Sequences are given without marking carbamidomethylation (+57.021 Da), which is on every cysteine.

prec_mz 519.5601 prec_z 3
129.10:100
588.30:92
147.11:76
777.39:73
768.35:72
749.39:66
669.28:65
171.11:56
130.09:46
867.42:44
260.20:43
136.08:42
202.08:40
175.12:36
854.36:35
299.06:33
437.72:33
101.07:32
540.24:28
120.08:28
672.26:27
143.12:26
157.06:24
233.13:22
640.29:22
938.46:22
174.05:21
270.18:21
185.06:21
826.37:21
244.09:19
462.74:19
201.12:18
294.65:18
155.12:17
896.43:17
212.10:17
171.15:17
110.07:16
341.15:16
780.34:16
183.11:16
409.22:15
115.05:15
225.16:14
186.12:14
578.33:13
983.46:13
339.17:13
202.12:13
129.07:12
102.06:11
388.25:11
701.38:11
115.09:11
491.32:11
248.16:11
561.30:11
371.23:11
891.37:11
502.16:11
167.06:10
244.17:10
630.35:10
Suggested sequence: SNEDQSM(ox)GNW(kyn)QIK [0.90]
Molecular formula: C62H97N19O26S
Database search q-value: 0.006
Organism: Homo sapiens
Observed mass: 1555.658 Da
Order not fixed by the main ion series: S1-N2, E3-Q5, G8-N9
Explained peaks:
129.10 → y1-H2O
147.11 → y1
749.39 → y6
130.09 → y1-NH3
260.20 → y2
202.08 → b2
101.07 → imm(Q)
185.06 → b2-NH3
896.43 → y7
578.33 → y4
983.46 → y8
102.06 → imm(E)
388.25 → y3
561.30 → y4-NH3
371.23 → y3-NH3

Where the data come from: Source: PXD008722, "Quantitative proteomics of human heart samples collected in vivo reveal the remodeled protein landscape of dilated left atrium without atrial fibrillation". In terms of species, the sample is from Homo sapiens. Sample conditions: material: right atrium biopsy; clinical group: mitral valve regurgitation; fraction: 1. Enzyme: trypsin. Run on Q Exactive, fragmented with HCD.